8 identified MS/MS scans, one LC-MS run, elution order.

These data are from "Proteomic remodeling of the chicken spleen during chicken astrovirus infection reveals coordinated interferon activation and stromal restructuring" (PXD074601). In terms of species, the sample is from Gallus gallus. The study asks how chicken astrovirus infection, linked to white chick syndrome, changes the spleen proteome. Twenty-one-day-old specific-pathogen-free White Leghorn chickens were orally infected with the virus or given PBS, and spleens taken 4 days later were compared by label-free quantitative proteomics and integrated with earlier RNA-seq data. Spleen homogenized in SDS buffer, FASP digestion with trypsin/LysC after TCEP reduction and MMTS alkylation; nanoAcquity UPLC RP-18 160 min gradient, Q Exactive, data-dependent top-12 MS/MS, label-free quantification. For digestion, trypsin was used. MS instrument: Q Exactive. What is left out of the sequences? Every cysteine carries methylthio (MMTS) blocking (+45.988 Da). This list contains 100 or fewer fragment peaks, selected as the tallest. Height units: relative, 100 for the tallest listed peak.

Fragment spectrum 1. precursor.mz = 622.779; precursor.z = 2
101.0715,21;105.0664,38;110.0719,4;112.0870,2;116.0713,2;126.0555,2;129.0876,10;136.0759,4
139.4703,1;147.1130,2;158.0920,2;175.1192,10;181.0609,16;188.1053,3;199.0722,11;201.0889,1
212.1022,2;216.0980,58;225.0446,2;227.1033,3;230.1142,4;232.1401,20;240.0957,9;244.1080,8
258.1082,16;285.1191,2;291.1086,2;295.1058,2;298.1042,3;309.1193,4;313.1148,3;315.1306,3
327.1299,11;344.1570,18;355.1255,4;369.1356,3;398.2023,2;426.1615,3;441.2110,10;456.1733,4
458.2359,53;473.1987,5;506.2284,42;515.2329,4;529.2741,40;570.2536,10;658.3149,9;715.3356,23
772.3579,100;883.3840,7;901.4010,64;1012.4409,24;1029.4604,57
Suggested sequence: SQQEGGEAPEGR
Chance of being right: 0.99
Alternatives: nothing close
Assigned peaks: 101.0715 [immonium Q]; 112.0870 [immonium R-NH3]; 158.0920 [y1-NH3]; 175.1192 [y1]; 188.1053 [a2]; 199.0722 [b2-NH3]; 201.0889 [EA internal]; 216.0980 [b2]; 227.1033 [PE internal]; 230.1142 [QE-CO internal]; 232.1401 [y2]; 240.0957 [QE-H2O internal]; 258.1082 [QE internal]; 315.1306 [QEG internal]; 327.1299 [b3-NH3]; 344.1570 [b3]; 441.2110 [y4-NH3]; 456.1733 [b4-NH3]; 458.2359 [y4]; 473.1987 [b4]; 506.2284 [y10-H2O(2+)]; 515.2329 [y10(2+)]; 529.2741 [y5]; 570.2536 [y11-H2O(2+)]; 658.3149 [y6]; 715.3356 [y7]; 772.3579 [y8]; 883.3840 [y9-H2O]; 901.4010 [y9]; 1012.4409 [y10-NH3]; 1029.4604 [y10]

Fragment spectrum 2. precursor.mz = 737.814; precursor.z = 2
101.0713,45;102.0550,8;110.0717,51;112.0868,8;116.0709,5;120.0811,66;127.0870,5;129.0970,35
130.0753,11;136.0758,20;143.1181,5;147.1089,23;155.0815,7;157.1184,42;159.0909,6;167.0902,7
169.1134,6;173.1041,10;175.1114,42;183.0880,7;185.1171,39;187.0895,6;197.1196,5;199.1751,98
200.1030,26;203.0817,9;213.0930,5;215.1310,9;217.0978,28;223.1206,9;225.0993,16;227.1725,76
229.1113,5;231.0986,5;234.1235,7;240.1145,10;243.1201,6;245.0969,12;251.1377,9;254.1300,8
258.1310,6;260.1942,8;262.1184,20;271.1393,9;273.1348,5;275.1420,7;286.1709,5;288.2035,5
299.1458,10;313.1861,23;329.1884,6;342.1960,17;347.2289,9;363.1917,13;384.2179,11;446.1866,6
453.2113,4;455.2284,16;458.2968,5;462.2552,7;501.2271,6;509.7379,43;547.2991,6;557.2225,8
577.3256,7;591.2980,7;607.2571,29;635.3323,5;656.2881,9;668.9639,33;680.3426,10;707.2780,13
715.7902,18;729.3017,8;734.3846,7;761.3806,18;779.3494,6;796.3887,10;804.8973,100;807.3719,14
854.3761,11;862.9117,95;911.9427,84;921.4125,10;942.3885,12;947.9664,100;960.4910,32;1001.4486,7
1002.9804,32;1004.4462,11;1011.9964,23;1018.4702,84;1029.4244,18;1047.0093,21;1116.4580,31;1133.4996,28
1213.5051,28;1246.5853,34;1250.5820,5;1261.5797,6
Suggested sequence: FNPSSSCETESIK
Chance of being right: 0.90
Alternatives: nothing close
Assigned peaks: 102.0550 [immonium E]; 120.0811 [immonium F]; 234.1235 [a2]; 260.1942 [y2]; 262.1184 [b2]; 347.2289 [y3]; 577.3256 [y5]; 607.2571 [y11(2+)]; 729.3017 [p-NH3(2+)]; 942.3885 [y8]; 1029.4244 [y9]; 1116.4580 [y10]; 1213.5051 [y11]
Likely also present: ILLDPNSEEVSEK (2+, m/z 736.88): 462.2552 [y4]; 591.2980 [y5]; 807.3719 [y7]; 921.4125 [y8]; 1018.4702 [y9]; 1133.4996 [y10]; 1246.5853 [y11]

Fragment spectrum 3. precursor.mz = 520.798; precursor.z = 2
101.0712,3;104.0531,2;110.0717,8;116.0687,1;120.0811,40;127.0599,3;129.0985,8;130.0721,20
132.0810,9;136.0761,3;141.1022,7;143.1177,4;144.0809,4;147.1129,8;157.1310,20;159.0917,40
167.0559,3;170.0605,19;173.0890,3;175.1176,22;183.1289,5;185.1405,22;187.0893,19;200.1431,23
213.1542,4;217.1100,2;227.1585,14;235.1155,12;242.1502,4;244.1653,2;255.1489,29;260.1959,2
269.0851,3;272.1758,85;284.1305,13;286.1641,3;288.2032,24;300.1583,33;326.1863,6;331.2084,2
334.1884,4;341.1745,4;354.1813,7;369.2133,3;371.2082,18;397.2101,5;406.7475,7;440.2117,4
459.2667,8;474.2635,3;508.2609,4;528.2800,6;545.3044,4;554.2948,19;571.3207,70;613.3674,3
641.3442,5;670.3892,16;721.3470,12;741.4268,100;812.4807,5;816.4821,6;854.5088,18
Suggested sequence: WIAVPGEIR
Chance of being right: 0.99
Alternatives: nothing close
Assigned peaks: 159.0917 [immonium W]; 175.1176 [y1]; 272.1758 [a2]; 286.1641 [y5(2+)]; 288.2032 [y2]; 300.1583 [GEI internal]; 371.2082 [b3]; 397.2101 [PGEI internal]; 474.2635 [y4]; 554.2948 [y5-NH3]; 571.3207 [y5]; 670.3892 [y6]; 741.4268 [y7]; 854.5088 [y8]

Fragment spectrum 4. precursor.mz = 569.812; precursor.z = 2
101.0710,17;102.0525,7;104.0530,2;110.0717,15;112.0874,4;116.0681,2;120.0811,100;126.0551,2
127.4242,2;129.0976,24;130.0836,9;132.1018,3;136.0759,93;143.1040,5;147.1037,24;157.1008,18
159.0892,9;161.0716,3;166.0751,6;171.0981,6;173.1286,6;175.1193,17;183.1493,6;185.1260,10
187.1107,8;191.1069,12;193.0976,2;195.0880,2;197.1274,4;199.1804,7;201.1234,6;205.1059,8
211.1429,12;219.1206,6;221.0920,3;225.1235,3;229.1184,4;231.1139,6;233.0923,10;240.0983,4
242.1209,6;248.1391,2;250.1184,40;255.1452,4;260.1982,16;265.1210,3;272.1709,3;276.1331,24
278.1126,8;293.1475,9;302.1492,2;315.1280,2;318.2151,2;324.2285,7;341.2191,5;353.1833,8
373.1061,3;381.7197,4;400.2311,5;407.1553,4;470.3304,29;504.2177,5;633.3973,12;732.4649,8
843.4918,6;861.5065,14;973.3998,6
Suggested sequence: NYEVYPLLK
Chance of being right: 0.99
Alternatives: nothing close
Assigned peaks: 136.0759 [immonium Y]; 250.1184 [a2]; 260.1982 [y2]; 278.1126 [b2]; 324.2285 [PLL internal]; 407.1553 [b3]; 470.3304 [y4]; 633.3973 [y5]; 732.4649 [y6]; 843.4918 [y7-H2O]; 861.5065 [y7]

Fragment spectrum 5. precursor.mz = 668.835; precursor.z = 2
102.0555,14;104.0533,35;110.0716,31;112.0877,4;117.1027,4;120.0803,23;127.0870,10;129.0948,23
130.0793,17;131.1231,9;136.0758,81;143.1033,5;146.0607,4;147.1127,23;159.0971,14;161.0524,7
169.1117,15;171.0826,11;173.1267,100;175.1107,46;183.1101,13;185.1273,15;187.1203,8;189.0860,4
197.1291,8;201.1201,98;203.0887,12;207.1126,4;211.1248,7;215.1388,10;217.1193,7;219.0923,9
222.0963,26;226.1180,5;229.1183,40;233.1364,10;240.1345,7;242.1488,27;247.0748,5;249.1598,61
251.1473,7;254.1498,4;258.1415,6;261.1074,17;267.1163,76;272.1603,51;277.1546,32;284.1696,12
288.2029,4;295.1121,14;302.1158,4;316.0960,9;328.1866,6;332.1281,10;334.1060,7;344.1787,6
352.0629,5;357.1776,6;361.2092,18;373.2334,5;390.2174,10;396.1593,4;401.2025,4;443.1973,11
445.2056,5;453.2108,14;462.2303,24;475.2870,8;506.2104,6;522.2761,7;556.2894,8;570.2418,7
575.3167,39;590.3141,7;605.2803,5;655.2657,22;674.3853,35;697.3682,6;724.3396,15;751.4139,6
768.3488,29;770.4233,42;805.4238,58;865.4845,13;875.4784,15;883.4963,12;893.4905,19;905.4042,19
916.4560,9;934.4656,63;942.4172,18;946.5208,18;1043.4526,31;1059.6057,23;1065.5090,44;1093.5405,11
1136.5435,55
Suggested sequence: SLAMEMVLTGER
Chance of being right: 0.99
Alternatives: nothing close
Assigned peaks: 102.0555 [immonium E]; 104.0533 [immonium M]; 112.0877 [immonium R-NH3]; 173.1267 [a2]; 183.1101 [b2-H2O]; 254.1498 [b3-H2O]; 272.1603 [b3]; 332.1281 [AME internal]; 401.2025 [LTGE internal]; 445.2056 [y4-NH3]; 462.2303 [y4]; 575.3167 [y5]; 674.3853 [y6]; 805.4238 [y7]; 916.4560 [y8-H2O]; 934.4656 [y8]; 1065.5090 [y9]; 1136.5435 [y10]
Likely also present: MYTSMSDCLIK (2+, m/z 669.28): 147.1127 [y1]; 295.1121 [b2]; 396.1593 [b3]; 522.2761 [y4]; 724.3396 [y6]; 1043.4526 [y9]

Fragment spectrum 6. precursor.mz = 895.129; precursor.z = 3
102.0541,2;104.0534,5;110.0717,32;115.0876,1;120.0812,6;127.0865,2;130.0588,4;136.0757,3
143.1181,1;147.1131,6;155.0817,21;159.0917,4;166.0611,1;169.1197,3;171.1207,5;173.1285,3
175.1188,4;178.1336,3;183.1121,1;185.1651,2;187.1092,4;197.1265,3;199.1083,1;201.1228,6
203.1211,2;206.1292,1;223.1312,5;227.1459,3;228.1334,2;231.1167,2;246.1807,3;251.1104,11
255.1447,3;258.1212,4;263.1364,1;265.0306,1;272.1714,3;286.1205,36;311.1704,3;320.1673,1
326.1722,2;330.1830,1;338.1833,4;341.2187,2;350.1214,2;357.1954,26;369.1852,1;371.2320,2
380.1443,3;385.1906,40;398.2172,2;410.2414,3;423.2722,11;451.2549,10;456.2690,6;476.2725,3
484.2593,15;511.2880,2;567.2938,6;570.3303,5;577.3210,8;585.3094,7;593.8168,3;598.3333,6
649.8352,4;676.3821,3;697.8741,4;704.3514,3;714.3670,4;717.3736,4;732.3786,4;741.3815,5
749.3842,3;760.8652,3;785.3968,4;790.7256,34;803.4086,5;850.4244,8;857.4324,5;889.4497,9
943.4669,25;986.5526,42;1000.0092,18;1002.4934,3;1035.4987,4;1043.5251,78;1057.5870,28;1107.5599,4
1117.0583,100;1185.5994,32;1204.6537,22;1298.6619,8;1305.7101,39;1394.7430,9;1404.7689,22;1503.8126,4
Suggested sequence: LSLHFSIGERPMEPTGTLMSLNPR
Chance of being right: 0.90
Alternatives: nothing close
Assigned peaks: 102.0541 [immonium E]; 104.0534 [immonium M]; 110.0717 [immonium H]; 120.0812 [immonium F]; 173.1285 [a2]; 175.1188 [y1]; 183.1121 [b2-H2O]; 199.1083 [PT internal]; 201.1228 [b2]; 228.1334 [LN internal]; 255.1447 [y2-NH3]; 272.1714 [y2]; 338.1833 [SLH internal]; 369.1852 [y3-NH3]; 398.2172 [LHF internal]; 593.8168 [y11(2+)]; 598.3333 [b5]; 717.3736 [y6]; 749.3842 [b13(2+)]; 790.7256 [y21(3+)]; 857.4324 [y23(3+)]; 889.4497 [p-NH3(3+)]; 943.4669 [y17(2+)]; 1000.0092 [y18(2+)]; 1043.5251 [y19(2+)]; 1117.0583 [y20(2+)]; 1185.5994 [y21(2+)]

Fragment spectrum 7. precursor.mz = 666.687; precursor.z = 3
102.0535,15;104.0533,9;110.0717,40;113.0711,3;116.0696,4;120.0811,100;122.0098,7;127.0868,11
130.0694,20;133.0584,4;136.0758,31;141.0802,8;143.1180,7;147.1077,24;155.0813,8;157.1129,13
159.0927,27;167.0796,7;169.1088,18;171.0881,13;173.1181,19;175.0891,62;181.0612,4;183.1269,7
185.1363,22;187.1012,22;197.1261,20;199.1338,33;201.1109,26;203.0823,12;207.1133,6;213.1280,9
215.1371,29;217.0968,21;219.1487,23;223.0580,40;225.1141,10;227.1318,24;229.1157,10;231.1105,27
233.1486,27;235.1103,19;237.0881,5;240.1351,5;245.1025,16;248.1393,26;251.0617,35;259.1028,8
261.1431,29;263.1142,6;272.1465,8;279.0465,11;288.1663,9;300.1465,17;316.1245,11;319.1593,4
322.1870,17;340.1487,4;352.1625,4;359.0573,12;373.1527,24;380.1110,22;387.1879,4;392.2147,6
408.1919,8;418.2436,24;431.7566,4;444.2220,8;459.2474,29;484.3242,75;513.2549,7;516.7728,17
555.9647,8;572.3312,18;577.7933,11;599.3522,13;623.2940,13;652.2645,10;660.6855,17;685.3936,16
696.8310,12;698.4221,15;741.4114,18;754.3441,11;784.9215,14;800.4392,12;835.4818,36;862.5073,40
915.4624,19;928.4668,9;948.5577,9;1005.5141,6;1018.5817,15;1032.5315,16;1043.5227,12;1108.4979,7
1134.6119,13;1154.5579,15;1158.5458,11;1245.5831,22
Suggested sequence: QFGPSFSLDAIHVDPVIR
Chance of being right: 0.90
Alternatives: nothing close
Assigned peaks: 110.0717 [immonium H]; 120.0811 [immonium F]; 248.1393 [a2]; 316.1245 [b3-NH3]; 322.1870 [AIH internal]; 352.1625 [HVD internal]; 387.1879 [SLDA internal]; 418.2436 [y7(2+)]; 484.3242 [y4]; 599.3522 [y5]; 660.6855 [p-H2O(3+)]; 698.4221 [y6]; 741.4114 [y13(2+)]; 784.9215 [y14(2+)]; 835.4818 [y7]; 948.5577 [y8]

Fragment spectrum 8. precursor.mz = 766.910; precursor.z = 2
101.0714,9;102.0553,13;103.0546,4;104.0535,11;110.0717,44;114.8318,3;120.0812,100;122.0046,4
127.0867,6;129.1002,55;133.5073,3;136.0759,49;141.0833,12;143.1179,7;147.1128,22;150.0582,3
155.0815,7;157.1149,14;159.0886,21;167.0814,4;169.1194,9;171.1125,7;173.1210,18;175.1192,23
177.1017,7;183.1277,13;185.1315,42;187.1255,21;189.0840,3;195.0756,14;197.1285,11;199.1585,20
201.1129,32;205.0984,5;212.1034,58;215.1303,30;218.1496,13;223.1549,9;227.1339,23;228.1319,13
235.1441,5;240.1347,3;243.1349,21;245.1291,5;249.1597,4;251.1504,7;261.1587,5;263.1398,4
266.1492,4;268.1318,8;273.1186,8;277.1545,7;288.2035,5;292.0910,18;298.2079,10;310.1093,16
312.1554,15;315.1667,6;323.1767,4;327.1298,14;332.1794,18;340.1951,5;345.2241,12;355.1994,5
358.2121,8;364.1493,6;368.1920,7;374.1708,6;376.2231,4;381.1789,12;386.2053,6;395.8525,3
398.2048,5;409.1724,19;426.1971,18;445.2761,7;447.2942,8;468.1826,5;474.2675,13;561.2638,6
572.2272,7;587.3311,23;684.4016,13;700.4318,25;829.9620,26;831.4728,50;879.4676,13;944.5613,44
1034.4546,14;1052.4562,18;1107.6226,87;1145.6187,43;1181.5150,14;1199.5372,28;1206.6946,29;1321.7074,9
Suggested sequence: NPDVYLMLLEIGR
Chance of being right: 0.99
Alternatives: nothing close
Assigned peaks: 102.0553 [immonium E]; 104.0535 [immonium M]; 136.0759 [immonium Y]; 175.1192 [y1]; 195.0756 [b2-NH3]; 212.1034 [b2]; 312.1554 [PDV internal]; 327.1298 [b3]; 345.2241 [y3]; 376.2231 [VYL internal]; 398.2048 [a4]; 409.1724 [b4-NH3]; 426.1971 [b4]; 474.2675 [y4]; 572.2272 [b5-NH3]; 700.4318 [y6]; 831.4728 [y7]; 944.5613 [y8]; 1107.6226 [y9]; 1206.6946 [y10]; 1321.7074 [y11]